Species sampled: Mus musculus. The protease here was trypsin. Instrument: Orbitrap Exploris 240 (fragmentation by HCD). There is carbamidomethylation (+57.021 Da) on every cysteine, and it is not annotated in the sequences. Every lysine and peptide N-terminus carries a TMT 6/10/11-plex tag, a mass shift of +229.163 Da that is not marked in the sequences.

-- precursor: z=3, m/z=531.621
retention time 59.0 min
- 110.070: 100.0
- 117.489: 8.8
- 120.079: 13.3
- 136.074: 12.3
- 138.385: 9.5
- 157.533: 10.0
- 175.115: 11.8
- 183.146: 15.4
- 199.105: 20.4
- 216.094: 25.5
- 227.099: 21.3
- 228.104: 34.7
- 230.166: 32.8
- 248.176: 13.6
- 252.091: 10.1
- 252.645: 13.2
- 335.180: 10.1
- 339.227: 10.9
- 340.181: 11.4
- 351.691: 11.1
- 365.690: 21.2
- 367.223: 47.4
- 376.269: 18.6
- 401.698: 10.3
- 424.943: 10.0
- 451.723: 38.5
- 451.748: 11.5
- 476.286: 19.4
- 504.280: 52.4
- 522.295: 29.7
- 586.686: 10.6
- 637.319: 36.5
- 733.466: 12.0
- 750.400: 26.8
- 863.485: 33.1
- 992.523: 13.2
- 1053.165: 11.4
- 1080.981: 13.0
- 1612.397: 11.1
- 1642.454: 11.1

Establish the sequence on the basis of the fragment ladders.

The uncharged mass of the precursor at m/z 531.621 (3+) is 1591.841 Da.

y series read C-terminus first; origin at water plus a proton (19.018):
y1 175.115: +156.097 = R
y(n) 522.295: +347.180 = unidentified residues
y(n) 637.319: +115.024 = D
y(n) 750.400: +113.081 = L/I
y(n) 863.485: +113.085 = L/I
y(n) 992.523: +129.038 = E
From the end of the y ladder to the whole peptide (MH+): 600.33 = unidentified residues

b series, read from the N-terminus, starting from a proton (1.007):
b1 367.223: +366.216 = H with the terminal +229.16
b2 504.280: +137.057 = H

Across the two ladders, b 504.280 to the complement of y 992.523: 97.05 = P

These steps get as far as HHPELLD<gap 347.180>R, leaving the gaps open. L is written for L/I.

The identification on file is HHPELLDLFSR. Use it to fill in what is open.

- LFS: calculated 347.185, observed 347.180
The whole peptide comes to 1591.867 Da, against 1591.841 measured.

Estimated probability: 99%
Labelled peaks: 110.070 [H immonium], 504.280 [b2], 367.223 [b1], 637.319 [y5], 863.485 [y7], 230.166 [tag ion], 522.295 [y4], 750.400 [y6], 227.099 [internal-PE], 365.690 [b4^2+], 199.105 [internal-PE-CO], 476.286 [a2], 120.079 [F immonium], 252.645 [b2^2+], 992.523 [y8], 175.115 [y1], 340.181 [internal-PEL], 339.227 [a1]